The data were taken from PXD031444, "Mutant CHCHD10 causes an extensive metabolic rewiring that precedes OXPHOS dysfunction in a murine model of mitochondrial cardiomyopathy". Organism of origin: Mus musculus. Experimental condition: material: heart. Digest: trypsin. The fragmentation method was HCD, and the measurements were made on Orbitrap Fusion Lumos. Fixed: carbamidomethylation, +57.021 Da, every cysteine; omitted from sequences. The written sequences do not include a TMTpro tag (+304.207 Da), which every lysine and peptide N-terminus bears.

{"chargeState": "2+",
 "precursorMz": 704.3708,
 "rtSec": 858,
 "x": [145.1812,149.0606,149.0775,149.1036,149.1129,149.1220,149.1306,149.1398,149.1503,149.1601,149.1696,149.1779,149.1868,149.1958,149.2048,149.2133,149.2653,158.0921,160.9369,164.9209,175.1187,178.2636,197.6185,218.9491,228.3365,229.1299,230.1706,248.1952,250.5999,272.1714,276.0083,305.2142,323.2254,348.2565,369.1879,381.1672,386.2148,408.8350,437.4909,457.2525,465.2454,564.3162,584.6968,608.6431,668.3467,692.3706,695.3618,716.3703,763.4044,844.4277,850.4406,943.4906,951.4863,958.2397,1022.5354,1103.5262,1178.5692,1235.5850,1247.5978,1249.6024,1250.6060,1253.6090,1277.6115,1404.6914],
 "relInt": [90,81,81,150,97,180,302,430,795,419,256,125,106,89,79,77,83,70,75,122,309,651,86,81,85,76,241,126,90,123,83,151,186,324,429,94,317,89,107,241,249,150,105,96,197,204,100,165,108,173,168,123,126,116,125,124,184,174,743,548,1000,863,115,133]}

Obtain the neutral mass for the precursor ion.
Neutral mass: 1406.727 Da; formula: (m/z − 1.00728) × 2.

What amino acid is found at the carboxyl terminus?
Arginine, written R.

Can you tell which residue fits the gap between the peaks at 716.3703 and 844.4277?
The separation is 128.0574, consistent with glutamine (Q) at residue mass 128.0586.

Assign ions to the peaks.
ion	m/z
y1-NH3	158.0921
y1	175.1187
y5(2+)	229.1299
whole tag	305.2142
y4-NH3	369.1879
y4	386.2148
y5	457.2525
b1	465.2454
b2	564.3162
b3	692.3706
precursor-H2O(2+)	695.3618
y8	716.3703
b4	763.4044
y9	844.4277
b5	850.4406
y10	943.4906
b6	951.4863
b7	1022.5354

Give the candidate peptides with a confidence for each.
* CVQASTAPGGR (99%)

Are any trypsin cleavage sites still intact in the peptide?
Zero.

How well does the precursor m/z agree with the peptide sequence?
Computed m/z 704.3703, giving +0.7 ppm error.